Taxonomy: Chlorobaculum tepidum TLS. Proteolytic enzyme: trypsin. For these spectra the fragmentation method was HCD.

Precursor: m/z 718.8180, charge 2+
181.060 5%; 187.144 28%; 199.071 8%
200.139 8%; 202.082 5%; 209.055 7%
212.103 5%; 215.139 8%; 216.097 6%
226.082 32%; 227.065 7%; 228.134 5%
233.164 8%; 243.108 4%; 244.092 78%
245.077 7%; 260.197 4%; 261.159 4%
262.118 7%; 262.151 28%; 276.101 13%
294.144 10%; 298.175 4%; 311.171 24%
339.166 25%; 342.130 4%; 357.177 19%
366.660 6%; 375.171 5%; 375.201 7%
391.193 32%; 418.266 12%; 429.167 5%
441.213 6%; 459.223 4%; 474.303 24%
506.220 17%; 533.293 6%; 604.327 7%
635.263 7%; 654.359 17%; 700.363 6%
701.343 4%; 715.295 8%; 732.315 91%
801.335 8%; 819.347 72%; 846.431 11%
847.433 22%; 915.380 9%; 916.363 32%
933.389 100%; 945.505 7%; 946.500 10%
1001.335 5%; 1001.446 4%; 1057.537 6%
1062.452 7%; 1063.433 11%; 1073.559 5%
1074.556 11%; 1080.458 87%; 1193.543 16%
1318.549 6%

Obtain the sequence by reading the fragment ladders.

From precursor m/z 718.8180 and charge 2+, the neutral mass comes to 1435.621 Da.

For the y series, read from the C-terminus and start from water plus a proton (19.018):
y2 262.151: +243.133 = a gap that could be D + K, or R + S
y3 391.193: +129.042 = E
y4 506.220: +115.027 = D
y5 635.263: +129.043 = E
y6 732.315: +97.052 = P
y7 819.347: +87.032 = S
y8 933.389: +114.042 = N
y9 1080.458: +147.069 = F
y10 1193.543: +113.085 = L/I
Remainder from the last y ion to MH+: 243.09 = a gap that could be D + Q, or E + N, or G + W

b series | from N-terminus | start H+ (1.007):
b2 244.092: +243.085 = a gap that could be D + Q, or E + N, or G + W
b3 357.177: +113.085 = L/I

Sequence with mass gaps: [243.085 Da]LFNSPEDE[243.133 Da]. Leu and Ile weigh the same, so both are written L.

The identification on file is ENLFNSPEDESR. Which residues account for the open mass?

243.085 = EN (calculated 243.086)
243.133 = SR (calculated 243.133)
The whole peptide comes to 1435.622 Da, against 1435.621 measured.

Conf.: 0.99
Matched peaks: y8 (933.39) | y6 (732.32) | y9 (1080.46) | b2 (244.09) | y7 (819.35) | b2-18 (226.08) | y8-17 (916.36) | y3 (391.19) | y2 (262.15) | b3-18 (339.17) | b3 (357.18) | y4 (506.22) | y10 (1193.54) | y9-17 (1063.43) | y8-18 (915.38) | LF-28 internal (233.16) | y7-18 (801.34) | NL-28 internal (200.14) | y6-17 (715.30) | b2-17 (227.07) | y5 (635.26) | ED internal (245.08) | y9-18 (1062.45) | NLF internal (375.20) | FN internal (262.12) | a2 (216.10) | y6^2 (366.66) | NS internal (202.08) | NL internal (228.13) | LF internal (261.16) | PED internal (342.13)
Looks chimeric with: TLM(ox)QVNQADSALK, 2+, precursor 717.87. Ions: b2 (215.14) | y2 (260.20) | y4 (418.27) | y5 (533.29) | y6 (604.33) | y8 (846.43) | y9 (945.51) | y10 (1073.56)